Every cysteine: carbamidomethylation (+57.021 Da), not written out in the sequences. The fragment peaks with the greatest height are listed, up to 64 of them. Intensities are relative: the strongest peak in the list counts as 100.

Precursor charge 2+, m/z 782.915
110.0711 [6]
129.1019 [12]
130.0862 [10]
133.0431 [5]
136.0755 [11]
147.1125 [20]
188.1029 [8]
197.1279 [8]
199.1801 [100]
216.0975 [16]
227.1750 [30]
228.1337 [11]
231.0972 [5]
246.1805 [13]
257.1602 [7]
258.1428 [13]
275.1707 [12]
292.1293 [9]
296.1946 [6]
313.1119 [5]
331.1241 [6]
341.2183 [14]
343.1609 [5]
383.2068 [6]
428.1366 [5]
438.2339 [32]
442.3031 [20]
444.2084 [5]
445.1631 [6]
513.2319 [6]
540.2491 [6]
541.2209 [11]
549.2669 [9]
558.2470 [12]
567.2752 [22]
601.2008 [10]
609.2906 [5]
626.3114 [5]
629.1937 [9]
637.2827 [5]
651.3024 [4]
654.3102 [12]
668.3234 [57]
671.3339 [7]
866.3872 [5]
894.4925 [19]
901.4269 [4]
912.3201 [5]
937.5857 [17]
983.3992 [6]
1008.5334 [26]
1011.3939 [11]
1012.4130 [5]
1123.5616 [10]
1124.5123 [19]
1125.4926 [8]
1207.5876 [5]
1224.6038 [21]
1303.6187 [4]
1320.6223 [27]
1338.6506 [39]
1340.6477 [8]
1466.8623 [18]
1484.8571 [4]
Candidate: IINTDNLLTEYQK - secure, 99%
Formula: C69H113N17O24; Calculated monoisotopic mass: 1563.8144 Da; Share of listed intensity explained: 67%; Backbone bonds with an ion: 10 of 12; Stretches of unproven order: none
Labelled peaks:
* 199.1801 = a2
* 668.3234 = y5
* 1338.6506 = y11
* 438.2339 = y3
* 227.1750 = b2
* 1008.5334 = y8
* 567.2752 = y4
* 1224.6038 = y10
* 147.1125 = y1
* 894.4925 = y7
* 216.0975 = int NT
* 341.2183 = b3
* 258.1428 = y2-NH3
* 654.3102 = b6-NH3
* 275.1707 = y2
* 129.1019 = y1-H2O
* 228.1337 = int IN
* 136.0755 = imm. Y
* 1123.5616 = y9
* 130.0862 = y1-NH3
* 292.1293 = int YQ
* 549.2669 = y4-H2O
* 188.1029 = int NT-CO
* 671.3339 = b6
* 257.1602 = y2-H2O
* 331.1241 = int NTD
* 445.1631 = int NTDN
* 343.1609 = int DNL
* 444.2084 = int INTD
* 313.1119 = int NTD-H2O
* 1207.5876 = y10-NH3
* 231.0972 = int TE
* 651.3024 = y5-NH3

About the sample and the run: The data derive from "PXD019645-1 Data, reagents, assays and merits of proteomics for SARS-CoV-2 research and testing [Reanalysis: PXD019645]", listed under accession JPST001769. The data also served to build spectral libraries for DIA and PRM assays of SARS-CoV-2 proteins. The digest was prepared with trypsin. Analysis was carried out on Orbitrap Fusion Lumos.